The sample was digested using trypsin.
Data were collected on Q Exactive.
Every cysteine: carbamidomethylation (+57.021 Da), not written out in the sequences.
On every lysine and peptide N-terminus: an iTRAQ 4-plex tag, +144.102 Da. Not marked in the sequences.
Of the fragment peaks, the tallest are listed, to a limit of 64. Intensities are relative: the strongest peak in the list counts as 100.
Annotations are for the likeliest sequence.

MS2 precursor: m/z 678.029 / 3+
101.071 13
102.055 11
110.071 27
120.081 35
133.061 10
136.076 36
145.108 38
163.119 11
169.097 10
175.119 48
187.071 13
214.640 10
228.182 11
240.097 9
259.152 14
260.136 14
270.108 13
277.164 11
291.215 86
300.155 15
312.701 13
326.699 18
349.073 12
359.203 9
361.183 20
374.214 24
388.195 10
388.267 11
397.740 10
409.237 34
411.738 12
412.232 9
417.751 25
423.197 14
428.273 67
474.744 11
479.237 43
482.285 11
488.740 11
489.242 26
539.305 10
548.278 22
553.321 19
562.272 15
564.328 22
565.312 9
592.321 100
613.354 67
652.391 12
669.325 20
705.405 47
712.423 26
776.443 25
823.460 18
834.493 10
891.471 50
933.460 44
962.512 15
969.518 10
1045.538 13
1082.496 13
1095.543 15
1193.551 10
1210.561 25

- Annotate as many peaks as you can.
  - y1 +K, 291.215
- y2 +H, 428.273
- y2(2+), 214.640
- y4 +GQ, 613.354
- y5 +V, 712.423
- y7 +EQ, 969.518
- b1 +N, 259.152
- b3 +YG, 479.237
- b4 +I, 592.321
- b5 +L, 705.405
- b6 +A, 776.443
- b7 +D, 891.471
- b8 +A, 962.512
- y3-NH3, 539.305
- y6-NH3, 823.460
- y6-NH3(2+), 412.232
- b9-H2O, 1045.538
- a4, 564.328
- int. AD, 187.071
- int. LAD, 300.155
- imm(Q), 101.071
- imm(E), 102.055
- imm(H), 110.071
- imm(Y), 136.076
- tag ion, 145.108

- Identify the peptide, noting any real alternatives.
  NYGILADATEQVGQHK
P(correct): 99%
Other possibilities: nothing close

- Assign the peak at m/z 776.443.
  m/z 776.443 is labelled b6, which refers to the first 6 residues (NYGILA), charge 1+.

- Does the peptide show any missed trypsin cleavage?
  Zero.

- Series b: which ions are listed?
  b1, b3, b4, b5, b6, b7 and b8.

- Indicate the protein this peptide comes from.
  Apoptosis inhibitor 5 (Api5, O35841), residues 10 to 25.